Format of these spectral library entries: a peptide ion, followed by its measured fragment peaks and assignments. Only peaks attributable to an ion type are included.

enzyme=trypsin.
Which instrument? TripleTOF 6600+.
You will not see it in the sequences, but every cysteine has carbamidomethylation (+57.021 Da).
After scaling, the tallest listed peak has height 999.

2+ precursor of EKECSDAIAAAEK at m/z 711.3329
BEGIN PEAKS
• 240.132 = 85 <b2-H2O>
• 258.141 = 14 <b2>
• 276.156 = 34 <y2>
• 489.261 = 68 <y5>
• 673.394 = 40 <y7>
• 749.268 = 34 <b6>
• 875.448 = 51 <y9>
• 933.386 = 34 <b8>
• 1004.443 = 34 <b9>
• 1035.494 = 68 <y10>
• 1075.457 = 34 <b10>
• 1128.517 = 14 <b11-H2O>
• 1164.528 = 69 <y11>
• 1275.530 = 14 <b12>
• 1421.656 = 999 <parent>
END PEAKS
Conf.: almost certain, 99%